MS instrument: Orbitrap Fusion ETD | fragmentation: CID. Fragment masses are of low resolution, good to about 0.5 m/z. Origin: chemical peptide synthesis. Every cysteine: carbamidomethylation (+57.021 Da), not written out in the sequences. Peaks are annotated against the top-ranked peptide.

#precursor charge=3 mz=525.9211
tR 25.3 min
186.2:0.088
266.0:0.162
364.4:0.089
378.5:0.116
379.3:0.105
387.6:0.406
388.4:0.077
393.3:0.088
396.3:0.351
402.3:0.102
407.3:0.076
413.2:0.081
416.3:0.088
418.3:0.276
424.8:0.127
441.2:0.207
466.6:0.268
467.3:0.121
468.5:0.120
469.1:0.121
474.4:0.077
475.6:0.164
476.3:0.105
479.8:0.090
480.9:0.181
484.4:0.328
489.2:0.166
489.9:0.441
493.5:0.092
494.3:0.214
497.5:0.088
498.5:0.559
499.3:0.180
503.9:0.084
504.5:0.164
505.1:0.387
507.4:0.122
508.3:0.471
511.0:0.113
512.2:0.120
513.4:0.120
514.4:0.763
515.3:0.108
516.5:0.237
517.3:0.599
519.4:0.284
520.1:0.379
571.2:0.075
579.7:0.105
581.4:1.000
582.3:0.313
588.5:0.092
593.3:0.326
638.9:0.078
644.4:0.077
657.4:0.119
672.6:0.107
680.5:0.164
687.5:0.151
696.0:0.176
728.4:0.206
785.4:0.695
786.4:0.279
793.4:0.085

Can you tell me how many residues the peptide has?
14 residues in total.

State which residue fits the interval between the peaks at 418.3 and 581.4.
The separation is 163.1, consistent with tyrosine (Y) at residue mass 163.1.

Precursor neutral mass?
Evaluating 3 × (m/z − 1.00728) gives 1574.741 Da.

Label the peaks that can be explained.
y4 (418.3) | y5 (581.4) | y6 (728.4) | y7 (785.4) | y7(2+) (393.3) | y10(2+) (588.5) | y11(2+) (638.9) | y12(2+) (696.0) | b2 (186.2) | b6 (644.4) | b7(2+) (396.3) | b8(2+) (424.8) | b9(2+) (498.5) | b5-18 (512.2) | parent-18(3+) (520.1) | y5 M+1 (582.3) | y7 M+1 (786.4)

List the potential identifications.
  GKNTENM(+15.99)GFYGTLK: very high, 99%

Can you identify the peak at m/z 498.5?
m/z 498.5 is assigned as b9(2+), that is, the first 9 residues (GKNTENMGF), charge 2+.

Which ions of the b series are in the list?
b2, b6, b7, b8 and b9.

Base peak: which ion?
You are looking at y5 at m/z 581.4, which corresponds to the last 5 residues (YGTLK), charge 1+.